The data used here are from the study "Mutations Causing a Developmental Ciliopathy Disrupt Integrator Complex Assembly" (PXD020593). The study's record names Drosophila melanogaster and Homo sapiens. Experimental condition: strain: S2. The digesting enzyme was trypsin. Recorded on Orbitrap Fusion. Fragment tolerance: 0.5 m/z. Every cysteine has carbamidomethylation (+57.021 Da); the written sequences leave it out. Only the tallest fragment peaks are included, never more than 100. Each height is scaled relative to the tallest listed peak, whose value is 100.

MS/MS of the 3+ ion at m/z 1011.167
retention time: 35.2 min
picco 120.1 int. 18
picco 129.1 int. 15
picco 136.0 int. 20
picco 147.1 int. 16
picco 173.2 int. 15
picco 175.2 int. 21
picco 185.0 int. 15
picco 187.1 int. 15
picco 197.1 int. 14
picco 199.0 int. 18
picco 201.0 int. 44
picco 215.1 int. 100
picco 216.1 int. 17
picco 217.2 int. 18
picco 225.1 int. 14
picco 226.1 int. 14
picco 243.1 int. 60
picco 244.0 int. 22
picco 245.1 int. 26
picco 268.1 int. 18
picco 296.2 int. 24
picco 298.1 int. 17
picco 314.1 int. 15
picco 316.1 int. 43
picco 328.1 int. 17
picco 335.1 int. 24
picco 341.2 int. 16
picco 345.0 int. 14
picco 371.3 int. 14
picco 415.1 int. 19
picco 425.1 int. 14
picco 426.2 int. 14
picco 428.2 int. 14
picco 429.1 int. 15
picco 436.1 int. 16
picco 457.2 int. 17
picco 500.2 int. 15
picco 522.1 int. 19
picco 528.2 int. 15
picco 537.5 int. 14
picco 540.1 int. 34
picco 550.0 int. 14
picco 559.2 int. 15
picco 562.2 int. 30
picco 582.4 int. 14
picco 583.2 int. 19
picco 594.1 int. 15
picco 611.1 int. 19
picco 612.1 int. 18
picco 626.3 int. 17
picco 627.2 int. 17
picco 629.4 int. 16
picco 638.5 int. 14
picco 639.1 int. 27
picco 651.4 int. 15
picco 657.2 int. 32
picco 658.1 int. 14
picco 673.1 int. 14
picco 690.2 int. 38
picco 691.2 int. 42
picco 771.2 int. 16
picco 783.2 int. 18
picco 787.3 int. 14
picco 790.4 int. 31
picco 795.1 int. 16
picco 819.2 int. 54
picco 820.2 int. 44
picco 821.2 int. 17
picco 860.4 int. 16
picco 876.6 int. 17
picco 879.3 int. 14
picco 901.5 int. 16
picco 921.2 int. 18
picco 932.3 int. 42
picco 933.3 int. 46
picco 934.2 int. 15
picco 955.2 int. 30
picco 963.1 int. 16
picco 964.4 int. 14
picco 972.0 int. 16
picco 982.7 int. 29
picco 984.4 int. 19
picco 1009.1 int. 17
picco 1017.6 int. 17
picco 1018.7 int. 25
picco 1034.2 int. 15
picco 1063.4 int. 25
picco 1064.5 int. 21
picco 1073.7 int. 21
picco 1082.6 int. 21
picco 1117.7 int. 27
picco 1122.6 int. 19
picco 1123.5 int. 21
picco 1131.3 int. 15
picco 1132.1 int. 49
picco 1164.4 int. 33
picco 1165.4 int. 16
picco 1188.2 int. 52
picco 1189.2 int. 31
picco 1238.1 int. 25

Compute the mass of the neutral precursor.
Neutral mass = 3 × (m/z − 1.00728) = 3030.479 Da.

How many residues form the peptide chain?
26 amino acid residues.

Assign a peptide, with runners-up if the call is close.
* ELAEDVIVQAHLGTLYDTMLEQNLCR (prob. 0.99)

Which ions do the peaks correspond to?
335.1 = y2; 562.2 = y4; 690.2 = y5; 819.2 = y6; 932.3 = y7; 1063.4 = y8; 1164.4 = y9; 1188.2 = y20 2+; 243.1 = b2; 314.1 = b3; 657.2 = b6; 425.1 = b4-H2O; 540.1 = b5-H2O; 639.1 = b6-H2O; 215.1 = a2; 415.1 = a4; 136.0 = Y immonium; 658.1 = b6 isotope; 1064.5 = y8 isotope; 1165.4 = y9 isotope

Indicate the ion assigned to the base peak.
Peak m/z 215.1 -> a2: the first 2 residues (EL), charge 1+, minus CO.

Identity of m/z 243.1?
That peak, m/z 243.1, is b2: the first 2 residues (EL), charge 1+.